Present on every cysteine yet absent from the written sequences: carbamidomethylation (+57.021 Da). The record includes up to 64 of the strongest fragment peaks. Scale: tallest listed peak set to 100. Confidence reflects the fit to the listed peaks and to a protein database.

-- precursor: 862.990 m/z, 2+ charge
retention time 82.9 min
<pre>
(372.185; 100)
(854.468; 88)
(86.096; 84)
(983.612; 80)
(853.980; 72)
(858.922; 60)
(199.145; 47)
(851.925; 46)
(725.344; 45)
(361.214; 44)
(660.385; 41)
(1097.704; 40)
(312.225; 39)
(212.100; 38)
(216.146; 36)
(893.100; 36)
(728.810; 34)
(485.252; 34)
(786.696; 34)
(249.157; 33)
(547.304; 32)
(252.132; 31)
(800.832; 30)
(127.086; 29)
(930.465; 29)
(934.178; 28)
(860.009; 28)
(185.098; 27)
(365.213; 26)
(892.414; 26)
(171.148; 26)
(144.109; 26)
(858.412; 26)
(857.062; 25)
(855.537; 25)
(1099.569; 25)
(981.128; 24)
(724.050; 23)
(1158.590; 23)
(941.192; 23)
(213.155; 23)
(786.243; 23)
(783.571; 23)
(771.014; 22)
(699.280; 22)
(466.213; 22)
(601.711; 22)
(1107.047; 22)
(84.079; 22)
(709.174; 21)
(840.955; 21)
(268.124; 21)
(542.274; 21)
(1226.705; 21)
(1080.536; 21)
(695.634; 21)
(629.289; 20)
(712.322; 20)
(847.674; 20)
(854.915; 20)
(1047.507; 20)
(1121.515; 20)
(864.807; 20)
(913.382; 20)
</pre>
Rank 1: unidentified
Observed mass: 1723.965 Da

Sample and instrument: The material is from Morus alba. Sample details: material: suspension culture cells; extract: total protein, phenol extraction, tryptic digest. The digest was prepared with trypsin. Fragment spectra were generated by CID and measured on 6550 iFunnel Q-TOF LC/MS.